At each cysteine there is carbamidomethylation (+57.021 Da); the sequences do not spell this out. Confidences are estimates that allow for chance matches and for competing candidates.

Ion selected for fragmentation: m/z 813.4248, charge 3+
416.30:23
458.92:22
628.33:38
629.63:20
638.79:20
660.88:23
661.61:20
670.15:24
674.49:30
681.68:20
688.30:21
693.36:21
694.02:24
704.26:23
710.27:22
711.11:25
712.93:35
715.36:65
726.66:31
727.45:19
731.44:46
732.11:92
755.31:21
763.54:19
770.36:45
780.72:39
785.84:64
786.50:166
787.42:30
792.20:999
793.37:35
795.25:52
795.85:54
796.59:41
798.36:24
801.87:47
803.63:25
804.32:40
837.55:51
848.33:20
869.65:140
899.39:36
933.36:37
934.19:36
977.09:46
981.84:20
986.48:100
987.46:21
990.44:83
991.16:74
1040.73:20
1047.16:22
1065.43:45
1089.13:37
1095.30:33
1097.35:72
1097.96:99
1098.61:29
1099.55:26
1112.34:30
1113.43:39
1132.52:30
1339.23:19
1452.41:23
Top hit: MIDVNKFESM[+15.9949]QISLASPDKIR
P(correct): 99%
Mods: oxidation on M10; Formula: C105H176N28O34S2; Theoretical neutral mass: 2437.2345 Da; From protein: DNA-directed RNA polymerase subunit beta' (rpoC, A0A2T5IJC0); Residues: 1-21; Species: Trichococcus patagoniensis; Neutral mass: 2437.253 Da; Order taken from the database: M1-I2, D3-V4, S9-I12, P17-D18, K19-I20
Peak annotations: y7 at 786.50, y15++ at 869.65, y9 at 986.48, y19++ at 1097.96, y19+++ at 732.11, y17++ at 990.44, y6 at 715.36, y14++ at 795.85, y13++ at 731.44, b13++ at 770.36, y5 at 628.33, y16++ at 933.36, y7 iso1 at 787.42, b20++ at 1132.52, y3 at 416.30, y9 iso1 at 987.46, b7 at 848.33

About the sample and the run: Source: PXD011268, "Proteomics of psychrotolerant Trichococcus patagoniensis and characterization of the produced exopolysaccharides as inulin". The sample originates from Trichococcus patagoniensis. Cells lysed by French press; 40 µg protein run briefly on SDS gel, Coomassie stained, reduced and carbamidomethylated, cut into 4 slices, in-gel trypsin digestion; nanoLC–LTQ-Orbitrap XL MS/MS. The digestion used trypsin. MS/MS fragmentation: CID. MS2 resolution: low (0.5 m/z tolerance).